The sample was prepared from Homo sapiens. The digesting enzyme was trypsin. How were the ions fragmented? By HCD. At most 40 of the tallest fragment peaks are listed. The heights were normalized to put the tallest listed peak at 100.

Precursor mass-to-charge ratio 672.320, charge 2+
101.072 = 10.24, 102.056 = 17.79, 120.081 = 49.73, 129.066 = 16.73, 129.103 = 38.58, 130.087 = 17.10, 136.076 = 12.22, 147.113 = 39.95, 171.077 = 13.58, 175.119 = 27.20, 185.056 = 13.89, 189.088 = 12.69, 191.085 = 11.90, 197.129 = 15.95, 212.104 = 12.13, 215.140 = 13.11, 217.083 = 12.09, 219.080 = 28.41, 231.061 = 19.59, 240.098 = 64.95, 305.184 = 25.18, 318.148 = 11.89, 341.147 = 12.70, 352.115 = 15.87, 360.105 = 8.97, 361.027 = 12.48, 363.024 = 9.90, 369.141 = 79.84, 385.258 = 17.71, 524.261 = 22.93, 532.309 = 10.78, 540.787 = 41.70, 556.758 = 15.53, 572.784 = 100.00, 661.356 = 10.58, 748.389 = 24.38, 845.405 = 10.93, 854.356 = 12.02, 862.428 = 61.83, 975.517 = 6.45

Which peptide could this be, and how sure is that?
[-17.0265]-QQEINSENLSAK 90%

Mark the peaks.
101.072: immonium Q; 102.056: immonium E; 129.103: y1-H2O; 130.087: y1-NH3; 147.113: y1; 189.088: internal-SE-CO; 212.104: a2; 217.083: internal-SE; 240.098: b2; 305.184: y3; 341.147: a3; 352.115: b3-NH3; 369.141: b3; 532.309: y5; 661.356: y6; 748.389: y7; 845.405: y8-NH3; 862.428: y8; 975.517: y9

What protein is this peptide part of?
N-alpha-acetyltransferase 16, NatA auxiliary subunit (NAA16, Q6N069), residues 579 to 590.

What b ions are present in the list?
b2 and b3.